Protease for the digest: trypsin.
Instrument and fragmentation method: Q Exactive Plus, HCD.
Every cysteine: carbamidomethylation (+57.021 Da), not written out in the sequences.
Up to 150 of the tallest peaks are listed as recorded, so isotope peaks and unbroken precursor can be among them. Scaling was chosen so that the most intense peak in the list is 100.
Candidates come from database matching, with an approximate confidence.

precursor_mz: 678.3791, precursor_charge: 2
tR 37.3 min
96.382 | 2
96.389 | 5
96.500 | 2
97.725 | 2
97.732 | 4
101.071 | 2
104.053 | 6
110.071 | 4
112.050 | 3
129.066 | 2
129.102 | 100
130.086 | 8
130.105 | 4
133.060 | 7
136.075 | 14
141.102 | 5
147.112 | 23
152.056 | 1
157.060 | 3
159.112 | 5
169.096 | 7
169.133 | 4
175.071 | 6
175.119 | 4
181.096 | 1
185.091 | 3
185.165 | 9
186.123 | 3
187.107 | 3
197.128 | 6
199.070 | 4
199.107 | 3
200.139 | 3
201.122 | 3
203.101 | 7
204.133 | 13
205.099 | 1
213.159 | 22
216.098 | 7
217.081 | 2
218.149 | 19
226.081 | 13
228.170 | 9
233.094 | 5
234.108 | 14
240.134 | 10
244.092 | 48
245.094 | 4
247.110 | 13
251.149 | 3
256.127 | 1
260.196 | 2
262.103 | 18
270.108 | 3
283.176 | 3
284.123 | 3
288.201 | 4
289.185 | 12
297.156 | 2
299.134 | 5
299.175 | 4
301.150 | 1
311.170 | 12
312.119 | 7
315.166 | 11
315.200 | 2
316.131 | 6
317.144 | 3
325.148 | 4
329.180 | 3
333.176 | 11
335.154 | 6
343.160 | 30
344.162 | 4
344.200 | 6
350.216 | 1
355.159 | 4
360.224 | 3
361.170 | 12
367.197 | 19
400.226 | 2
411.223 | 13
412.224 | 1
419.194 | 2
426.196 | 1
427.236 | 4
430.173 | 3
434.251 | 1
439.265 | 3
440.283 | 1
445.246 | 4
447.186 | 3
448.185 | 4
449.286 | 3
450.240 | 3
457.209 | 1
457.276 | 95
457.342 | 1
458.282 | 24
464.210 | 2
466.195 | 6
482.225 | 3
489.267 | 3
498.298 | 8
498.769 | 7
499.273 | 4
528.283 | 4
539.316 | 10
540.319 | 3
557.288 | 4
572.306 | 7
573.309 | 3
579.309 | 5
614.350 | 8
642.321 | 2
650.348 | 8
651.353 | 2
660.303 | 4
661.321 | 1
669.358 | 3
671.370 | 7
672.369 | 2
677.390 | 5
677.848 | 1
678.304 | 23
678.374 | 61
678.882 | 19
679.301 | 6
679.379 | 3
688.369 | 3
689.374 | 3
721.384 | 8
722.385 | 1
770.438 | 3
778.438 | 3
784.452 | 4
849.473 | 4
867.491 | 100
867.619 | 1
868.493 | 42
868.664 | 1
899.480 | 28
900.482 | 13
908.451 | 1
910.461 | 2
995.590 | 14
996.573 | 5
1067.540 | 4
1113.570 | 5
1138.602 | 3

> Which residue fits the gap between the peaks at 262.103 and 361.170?
Taking the difference yields 99.067, in agreement with valine (V), residue mass 99.068.

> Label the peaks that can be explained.
867.491: y9; 129.102: y1-H2O; 457.276: y5; 678.374: precursor(2+); 244.092: b3-H2O; 868.493: y9 13C; 343.160: b4-H2O; 899.480: b9; 458.282: y5 13C; 147.112: y1; 678.882: precursor(2+) 13C; 218.149: y2; 262.103: b3; 995.590: y10; 234.108: a3; 411.223: int. PVVD; 900.482: b9 13C; 311.170: int. PAAA; 361.170: b4; 289.185: y3; 333.176: a4; 240.134: int. PAA; 539.316: y11-NH3(2+); 228.170: int. VK; 498.298: y10(2+); 130.086: y1-NH3; 169.096: int. PA; 498.769: b10(2+); 671.370: y7; 572.306: y6; 175.071: b2; 197.128: int. PV; 159.112: int. SV-CO; 141.102: int. PA-CO; 579.309: int. PVVDPA; 344.162: b4-H2O 13C; 245.094: b3-H2O 13C; 784.452: b8; 355.159: int. DPAA; 130.105: y1-H2O 13C; 849.473: y9-H2O; 169.133: int. PV-CO; 499.273: b10(2+) 13C; 284.123: int. DPA; 200.139: y2-H2O; 679.379: precursor(2+) 13C2; 157.060: b2-H2O; 770.438: y8; 1138.602: b12; 187.107: int. SV; 450.240: b9(2+); 201.122: y2-NH3; 489.267: b5; 573.309: y6 13C; 360.224: y4; 672.369: y7 13C; 315.200: int. SVK; 434.251: y9(2+); 412.224: int. PVVD 13C

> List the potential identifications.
{"SSSVKPVVDPAAAK": "99%"}